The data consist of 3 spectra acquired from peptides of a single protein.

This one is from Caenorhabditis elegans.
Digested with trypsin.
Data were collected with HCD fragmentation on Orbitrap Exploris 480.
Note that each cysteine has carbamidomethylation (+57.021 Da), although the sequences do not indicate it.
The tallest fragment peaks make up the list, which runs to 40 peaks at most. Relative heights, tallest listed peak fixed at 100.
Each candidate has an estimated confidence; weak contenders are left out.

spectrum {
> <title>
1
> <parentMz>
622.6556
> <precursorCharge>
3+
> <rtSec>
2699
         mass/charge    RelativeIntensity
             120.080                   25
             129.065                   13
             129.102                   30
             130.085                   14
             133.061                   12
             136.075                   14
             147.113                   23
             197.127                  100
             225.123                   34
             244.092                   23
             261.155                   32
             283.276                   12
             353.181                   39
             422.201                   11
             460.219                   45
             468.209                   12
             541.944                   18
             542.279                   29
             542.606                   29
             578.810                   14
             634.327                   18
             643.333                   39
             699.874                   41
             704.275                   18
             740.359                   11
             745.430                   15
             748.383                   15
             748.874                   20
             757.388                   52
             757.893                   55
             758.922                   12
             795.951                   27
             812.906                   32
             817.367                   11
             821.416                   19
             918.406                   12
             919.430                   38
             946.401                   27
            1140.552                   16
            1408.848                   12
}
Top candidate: (pyro)-QIQDIENDRIHFLNK
Conf.: secure
Labelled peaks: 120.080: immonium F, 129.102: y1-H2O, 130.085: y1-NH3, 147.113: y1, 197.127: a2, 225.123: b2, 244.092: int. QD, 261.155: y2, 353.181: b3, 468.209: b4, 578.810: y9 2+, 634.327: y10-H2O 2+, 643.333: y10 2+, 699.874: y11 2+, 748.383: y12-H2O 2+, 748.874: y12-NH3 2+, 757.388: y12 2+, 757.893: y12 2+ isotope, 812.906: y13-NH3 2+, 821.416: y13 2+

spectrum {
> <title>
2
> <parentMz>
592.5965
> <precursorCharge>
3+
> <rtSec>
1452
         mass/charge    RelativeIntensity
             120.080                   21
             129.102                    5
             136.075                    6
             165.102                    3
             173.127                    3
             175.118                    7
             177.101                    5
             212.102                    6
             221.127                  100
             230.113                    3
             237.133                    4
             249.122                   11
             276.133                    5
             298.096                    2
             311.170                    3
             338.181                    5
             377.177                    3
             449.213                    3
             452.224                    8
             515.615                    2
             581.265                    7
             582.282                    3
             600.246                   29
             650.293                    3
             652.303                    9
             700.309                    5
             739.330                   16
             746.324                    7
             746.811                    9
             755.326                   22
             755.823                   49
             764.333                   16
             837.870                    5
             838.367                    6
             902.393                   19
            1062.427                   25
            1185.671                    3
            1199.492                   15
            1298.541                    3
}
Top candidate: TFQTVHCYSAENYR
Conf.: secure
Labelled peaks: 120.080: immonium F, 136.075: immonium Y, 175.118: y1, 212.102: int. QT-H2O, 221.127: a2, 230.113: int. QT, 237.133: int. VH, 249.122: b2, 276.133: int. FQ, 298.096: int. HC, 338.181: y2, 377.177: b3, 452.224: y3, 581.265: y4, 600.246: y9 2+, 652.303: y5, 700.309: y11 2+, 739.330: y6, 755.326: y12-H2O 2+, 755.823: y12-NH3 2+, 764.333: y12 2+, 837.870: y13 2+, 838.367: y13 2+ isotope, 902.393: y7, 1062.427: y8, 1199.492: y9, 1298.541: y10

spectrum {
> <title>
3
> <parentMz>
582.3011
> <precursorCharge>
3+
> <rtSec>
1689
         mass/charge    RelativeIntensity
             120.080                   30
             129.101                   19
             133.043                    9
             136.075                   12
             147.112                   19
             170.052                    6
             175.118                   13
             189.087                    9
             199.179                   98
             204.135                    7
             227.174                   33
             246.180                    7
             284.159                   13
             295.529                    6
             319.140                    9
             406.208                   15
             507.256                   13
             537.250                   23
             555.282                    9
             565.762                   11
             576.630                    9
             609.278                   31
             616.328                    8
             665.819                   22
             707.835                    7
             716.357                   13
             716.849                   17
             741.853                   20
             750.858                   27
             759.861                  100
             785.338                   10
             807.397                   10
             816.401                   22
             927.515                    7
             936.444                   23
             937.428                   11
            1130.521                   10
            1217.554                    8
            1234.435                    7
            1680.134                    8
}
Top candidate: LLSTLSGHSDQVTCVK
Conf.: secure
Labelled peaks: 129.101: y1-H2O, 133.043: immonium C(cam), 147.112: y1, 189.087: int. ST, 199.179: a2, 227.174: b2, 246.180: y2, 406.208: y3, 507.256: y4, 537.250: y9 2+, 565.762: y10 2+, 576.630: prec-NH3 3+, 609.278: y11 2+, 665.819: y12 2+, 707.835: y13-NH3 2+, 741.853: b14-NH3 2+, 750.858: y14-H2O 2+, 759.861: y14 2+, 807.397: y15-H2O 2+, 816.401: y15 2+, 936.444: y8, 1130.521: y10, 1217.554: y11

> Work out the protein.
Autophagic-related protein 16.1 (atg-16.1, Q19124).

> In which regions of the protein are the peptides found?
QIQDIENDRIHFLNK (148-162), LLSTLSGHSDQVTCVK (319-334), TFQTVHCYSAENYR (441-454).

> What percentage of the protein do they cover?
The sequence coverage is 45 of 527 residues, equal to 9%.